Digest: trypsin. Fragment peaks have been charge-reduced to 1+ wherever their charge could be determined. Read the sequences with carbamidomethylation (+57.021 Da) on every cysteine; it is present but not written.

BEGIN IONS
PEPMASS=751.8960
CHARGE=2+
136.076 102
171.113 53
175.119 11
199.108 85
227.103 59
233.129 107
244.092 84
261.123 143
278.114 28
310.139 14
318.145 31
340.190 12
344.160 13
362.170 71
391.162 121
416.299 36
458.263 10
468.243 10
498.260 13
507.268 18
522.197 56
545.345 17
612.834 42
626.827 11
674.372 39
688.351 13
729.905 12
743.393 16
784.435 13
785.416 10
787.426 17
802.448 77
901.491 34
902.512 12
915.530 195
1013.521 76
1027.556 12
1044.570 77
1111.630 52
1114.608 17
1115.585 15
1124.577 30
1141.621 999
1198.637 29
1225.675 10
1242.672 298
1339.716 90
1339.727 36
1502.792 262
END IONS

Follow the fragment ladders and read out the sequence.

The precursor m/z of 751.8960 at charge 2+ translates to a neutral mass of 1501.777 Da.

y series, C-terminal end first, starting from the mass of water plus a proton (19.018):
y? 416.299: +397.281 = a stretch that the mass alone does not identify
y? 545.345: +129.046 = E
y? 674.372: +129.027 = E
y? 802.448: +128.076 = Q
y? 915.530: +113.082 = L/I
y? 1044.570: +129.040 = E
y? 1141.621: +97.051 = P
y? 1242.672: +101.051 = T
y? 1339.727: +97.055 = P
What remains between the final y ion and the whole peptide (MH+)? 163.06 = Y

b series read N-terminus first; origin at a proton (1.007):
b2 261.123: +260.116 = tentatively L/I + M(+15.99), or P + Y, order unknown
b3 362.170: +101.047 = T

Partial sequence: YPTPELQEE[397.281]. Any L could be I.

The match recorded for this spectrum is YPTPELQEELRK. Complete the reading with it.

397.281: LRK, 397.280 by calculation
Whole peptide: calculated 1501.778 Da, measured 1501.777.

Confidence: 0.99
Peak identities: 136.076 -> imm. Y | 171.113 -> int. PT-CO | 199.108 -> int. PT | 227.103 -> int. PE | 233.129 -> a2 | 261.123 -> b2 | 340.190 -> int. PEL | 344.160 -> b3-H2O | 362.170 -> b3 | 416.299 -> y3 | 458.263 -> y7(2+) | 468.243 -> int. PELQ | 545.345 -> y4 | 612.834 -> y10-H2O(2+) | 674.372 -> y5 | 743.393 -> parent-NH3(2+) | 784.435 -> y6-H2O | 785.416 -> y6-NH3 | 802.448 -> y6 | 915.530 -> y7 | 1027.556 -> y8-NH3 | 1044.570 -> y8 | 1124.577 -> y9-NH3 | 1141.621 -> y9 | 1242.672 -> y10 | 1339.727 -> y11 | 1502.792 -> parent